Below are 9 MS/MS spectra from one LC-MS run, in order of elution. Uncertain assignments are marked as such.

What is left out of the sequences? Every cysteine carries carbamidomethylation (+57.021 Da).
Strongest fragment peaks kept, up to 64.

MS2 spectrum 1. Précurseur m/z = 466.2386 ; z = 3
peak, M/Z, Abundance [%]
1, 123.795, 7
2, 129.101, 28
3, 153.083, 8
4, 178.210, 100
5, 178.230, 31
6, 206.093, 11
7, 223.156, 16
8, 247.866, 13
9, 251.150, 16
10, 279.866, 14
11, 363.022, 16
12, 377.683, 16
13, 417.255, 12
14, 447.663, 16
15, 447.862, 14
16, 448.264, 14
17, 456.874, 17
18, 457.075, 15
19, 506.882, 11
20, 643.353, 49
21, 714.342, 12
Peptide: HLMEKDPEK[+114.0429]R
Estimated confidence: 90%
Formula: C58H97N19O19S | Matched intensity: 25% | From protein: Calcium/calmodulin-dependent protein kinase type 1 (CAMK1, Q14012)
Fragment matches: a2 = 223.16 | b2 = 251.15 | b6^2+ = 377.68 | y2 = 417.26 | y4 = 643.35

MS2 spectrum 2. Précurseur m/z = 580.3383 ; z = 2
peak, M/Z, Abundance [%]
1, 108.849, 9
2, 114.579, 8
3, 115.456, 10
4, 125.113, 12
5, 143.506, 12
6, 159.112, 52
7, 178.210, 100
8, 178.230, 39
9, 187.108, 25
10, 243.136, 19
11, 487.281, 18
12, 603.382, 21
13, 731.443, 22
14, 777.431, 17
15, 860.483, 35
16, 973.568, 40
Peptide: SVLEQTK[+114.0429]LK
Estimated confidence: 65%
Other candidates: SVLEQTKLK[+114.0429], 35%
The fragments leave the site open.
From protein: Heat shock 70 kDa protein 4 (HSPA4, P34932)
Fragment matches (best match): a2 = 159.11 | b2 = 187.11 | internal LE = 243.14 | y4 = 603.38 | y5 = 731.44 | y6 = 860.48 | y7 = 973.57

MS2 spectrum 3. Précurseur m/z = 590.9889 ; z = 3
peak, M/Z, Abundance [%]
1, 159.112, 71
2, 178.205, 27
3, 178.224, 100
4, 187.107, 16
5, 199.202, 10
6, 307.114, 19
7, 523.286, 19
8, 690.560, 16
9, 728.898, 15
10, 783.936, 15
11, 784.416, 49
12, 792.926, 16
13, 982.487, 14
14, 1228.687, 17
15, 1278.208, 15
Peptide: SVQEVLQK[+114.0429]HFNISK
Estimated confidence: 70%
Other candidates: SVQEVLQKHFNISK[+114.0429], 15%
The fragments leave the site open.
From protein: Origin recognition complex subunit 4 (ORC4, O43929)
Fragment matches (best match): a2 = 159.11 | b2 = 187.11 | y11^2+ = 728.90 | b7 = 784.42 | y12^2+ = 792.93 | y9 = 1228.69

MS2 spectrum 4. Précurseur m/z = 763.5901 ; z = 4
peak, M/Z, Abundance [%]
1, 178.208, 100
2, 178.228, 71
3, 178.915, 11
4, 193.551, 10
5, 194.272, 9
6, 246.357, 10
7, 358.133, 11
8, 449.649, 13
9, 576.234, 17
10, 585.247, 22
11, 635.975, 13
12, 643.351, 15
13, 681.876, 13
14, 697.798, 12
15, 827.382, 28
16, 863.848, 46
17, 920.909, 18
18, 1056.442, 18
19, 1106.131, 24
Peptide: RGHDDLGDHYLDCGDLSNALK[+114.0429]CYSR
Estimated confidence: 60%
Fragment matches: b15^3+ = 576.23 | y4 = 585.25 | y5 = 827.38 | b15^2+ = 863.85 | b19^2+ = 1056.44

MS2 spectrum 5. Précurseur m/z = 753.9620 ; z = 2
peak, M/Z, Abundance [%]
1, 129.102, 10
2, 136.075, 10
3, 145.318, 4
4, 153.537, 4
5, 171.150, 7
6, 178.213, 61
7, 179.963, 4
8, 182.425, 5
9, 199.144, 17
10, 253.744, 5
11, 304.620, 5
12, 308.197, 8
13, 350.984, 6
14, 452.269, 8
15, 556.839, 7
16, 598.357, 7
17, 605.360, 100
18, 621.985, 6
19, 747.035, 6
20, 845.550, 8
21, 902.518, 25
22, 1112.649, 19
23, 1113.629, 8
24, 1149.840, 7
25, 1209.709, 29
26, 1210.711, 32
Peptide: VVVPPLPGK[+114.0429]AFLR
Estimated confidence: 90%
Formula: C72H119N19O16 | Matched intensity: 60% | From protein: Sorting nexin-3 (SNX3, O60493)
Fragment matches: a2 = 171.15 | b2 = 199.14 | internal PPL = 308.20 | y9^2+ = 556.84 | y10^2+ = 605.36 | y7 = 902.52 | y9 = 1112.65 | y10 = 1209.71 | y10 isotope = 1210.71

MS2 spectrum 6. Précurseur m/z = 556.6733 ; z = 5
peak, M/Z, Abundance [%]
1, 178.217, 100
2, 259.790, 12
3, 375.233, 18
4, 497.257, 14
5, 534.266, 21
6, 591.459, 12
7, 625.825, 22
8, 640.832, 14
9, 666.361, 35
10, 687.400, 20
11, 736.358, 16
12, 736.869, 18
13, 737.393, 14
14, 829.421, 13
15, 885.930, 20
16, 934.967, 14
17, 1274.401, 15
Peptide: HVNIDHLHVGWYQSTYYGSFVTR
Estimated confidence: 60%
Fragment matches: y3 = 375.23 | y6 = 666.36 | b12^2+ = 736.36 | b7 = 829.42 | b15-NH3^2+ = 885.93

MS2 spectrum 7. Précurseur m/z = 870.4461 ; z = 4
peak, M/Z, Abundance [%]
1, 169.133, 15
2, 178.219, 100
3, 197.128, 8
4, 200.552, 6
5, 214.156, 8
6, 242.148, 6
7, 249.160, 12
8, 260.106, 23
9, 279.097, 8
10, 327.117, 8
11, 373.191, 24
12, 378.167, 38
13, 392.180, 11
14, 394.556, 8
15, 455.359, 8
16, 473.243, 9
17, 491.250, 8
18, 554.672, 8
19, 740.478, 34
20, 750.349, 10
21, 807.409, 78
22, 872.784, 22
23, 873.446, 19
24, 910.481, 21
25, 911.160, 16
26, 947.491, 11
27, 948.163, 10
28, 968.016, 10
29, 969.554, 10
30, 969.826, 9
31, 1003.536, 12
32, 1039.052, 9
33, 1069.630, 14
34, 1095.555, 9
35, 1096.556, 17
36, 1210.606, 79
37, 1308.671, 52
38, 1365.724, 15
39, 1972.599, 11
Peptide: VDYIMQLPVPMDAALNKEELLEYEEKK[+114.0429]R
Estimated confidence: 40%
Other candidates: VDYIMQLPVPMDAALNKEELLEYEEK[+114.0429]KR, 35%; VDYIMQLPVPMDAALNK[+114.0429]EELLEYEEKKR, 10%
The fragments leave the site open.
From protein: Ubiquitin carboxyl-terminal hydrolase 5 (USP5, P45974)
Fragment matches (best match): internal PV-CO = 169.13 | internal PV = 197.13 | internal QL-CO = 214.16 | internal QL = 242.15 | internal MQ = 260.11 | internal DY = 279.10 | internal IMQ = 373.19 | b3 = 378.17 | internal DYI = 392.18 | b4-H2O = 473.24 | b4 = 491.25 | b6 = 750.35 | y19^3+ = 807.41 | y21^3+ = 872.78 | y22^3+ = 910.48 | y14^2+ = 968.02 | y15^2+ = 1003.54 | y16^2+ = 1039.05 | y7 = 1095.56 | y17^2+ = 1096.56 | y19^2+ = 1210.61 | y21^2+ = 1308.67

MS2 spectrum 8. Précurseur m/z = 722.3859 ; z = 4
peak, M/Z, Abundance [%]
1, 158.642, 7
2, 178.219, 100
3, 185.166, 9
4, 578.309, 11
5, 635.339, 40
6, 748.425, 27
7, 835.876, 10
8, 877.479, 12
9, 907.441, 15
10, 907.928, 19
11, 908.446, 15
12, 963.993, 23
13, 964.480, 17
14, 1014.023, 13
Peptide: LK[+114.0429]AADPTFVMGHAMATGLVLIGTGSSVK
Estimated confidence: 60%
Fragment matches: y6 = 578.31 | y7 = 635.34 | y8 = 748.43 | b17^2+ = 907.44 | b18^2+ = 963.99

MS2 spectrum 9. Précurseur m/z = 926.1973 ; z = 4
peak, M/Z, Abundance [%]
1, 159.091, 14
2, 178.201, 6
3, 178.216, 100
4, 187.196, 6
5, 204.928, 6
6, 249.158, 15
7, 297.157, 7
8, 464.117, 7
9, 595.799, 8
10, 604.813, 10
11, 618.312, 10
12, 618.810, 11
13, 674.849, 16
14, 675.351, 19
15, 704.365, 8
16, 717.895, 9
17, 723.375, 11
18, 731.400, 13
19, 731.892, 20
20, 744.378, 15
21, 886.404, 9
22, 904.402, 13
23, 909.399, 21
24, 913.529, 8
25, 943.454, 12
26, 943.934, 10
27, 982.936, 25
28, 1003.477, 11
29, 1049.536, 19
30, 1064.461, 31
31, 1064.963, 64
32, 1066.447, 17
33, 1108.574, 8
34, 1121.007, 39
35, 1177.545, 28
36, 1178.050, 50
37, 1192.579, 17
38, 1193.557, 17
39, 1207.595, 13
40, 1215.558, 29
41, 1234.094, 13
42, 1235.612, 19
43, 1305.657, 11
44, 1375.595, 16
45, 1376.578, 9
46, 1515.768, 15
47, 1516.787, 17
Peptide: KTDKDYLGQWLLIYFGFTHCPDVCPEELEK
Estimated confidence: 90%
Formula: C170H249N39O50S2 | Matched intensity: 57% | From protein: Protein SCO1 homolog, mitochondrial (SCO1, O75880)
Fragment matches: imm. W = 159.09 | b10^2+ = 618.31 | b10^2+ isotope = 618.81 | b11^2+ = 674.85 | b11^2+ isotope = 675.35 | b12^2+ = 731.40 | y6 = 744.38 | y7-H2O = 886.40 | y7 = 904.40 | y15^2+ = 909.40 | y16^2+ = 982.94 | y8 = 1003.48 | b9 = 1049.54 | y17^2+ = 1064.46 | y17^2+ isotope = 1064.96 | y18^2+ = 1121.01 | y19^2+ = 1177.55 | y19^2+ isotope = 1178.05 | y10 = 1215.56 | y20^2+ = 1234.09 | b10 = 1235.61 | y11 = 1375.60

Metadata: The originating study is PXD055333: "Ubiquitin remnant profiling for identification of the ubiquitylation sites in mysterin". Organism of origin: Homo sapiens. Conditions of this sample: strain: HEK293T; material: cells; genotype: mysterin RING finger and RZ finger mutant (H4014N/H4509A) overexpression; extract: K-ε-GG ubiquitin remnant peptide enrichment. Digest: trypsin. Acquired on Orbitrap Fusion Lumos with HCD.